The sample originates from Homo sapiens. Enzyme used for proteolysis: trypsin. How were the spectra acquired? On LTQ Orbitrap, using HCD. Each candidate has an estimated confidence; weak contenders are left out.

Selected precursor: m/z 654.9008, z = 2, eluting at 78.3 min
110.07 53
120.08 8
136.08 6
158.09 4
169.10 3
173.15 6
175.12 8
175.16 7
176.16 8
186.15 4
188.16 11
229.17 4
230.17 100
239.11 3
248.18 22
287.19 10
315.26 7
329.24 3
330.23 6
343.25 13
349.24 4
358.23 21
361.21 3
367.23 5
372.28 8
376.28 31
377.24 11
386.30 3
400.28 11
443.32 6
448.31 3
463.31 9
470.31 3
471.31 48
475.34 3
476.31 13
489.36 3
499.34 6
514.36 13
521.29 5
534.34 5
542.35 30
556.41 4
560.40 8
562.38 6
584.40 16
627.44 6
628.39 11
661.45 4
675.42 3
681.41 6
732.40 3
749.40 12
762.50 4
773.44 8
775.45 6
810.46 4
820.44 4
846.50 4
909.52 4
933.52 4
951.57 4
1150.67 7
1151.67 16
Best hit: [+229.1629]-GIVEFASK[+229.1629] (confidence 0.90)
Mods: a TMT 6/10/11-plex tag on the N-terminus and a TMT 6/10/11-plex tag on K8
Molecular formula: C55[13C]8H103N11[15N]2O16
Calculated mass: 1307.7855 Da
Mass error: +1.2 ppm
Intensity explained: 34%
Backbone bonds with an ion: 7 of 7
Neutral mass: 1307.787 Da
Stretches of unproven order: none
Assignments: 120.08 = F immonium, 230.17 = cleaved tag, 287.19 = b1, 372.28 = a2, 376.28 = y1, 400.28 = b2, 463.31 = y2, 499.34 = b3, 534.34 = y3, 628.39 = b4, 681.41 = y4, 775.45 = b5, 810.46 = y5, 846.50 = b6, 909.52 = y6, 933.52 = b7
Likely interfering peptide: [+229.1629]-QYLDALK[+229.1629] (2+, m/z 654.90): 489.36 = y2, 521.29 = b2, 560.40 = y3, 675.42 = y4, 749.40 = b4, 820.44 = b5, 951.57 = y6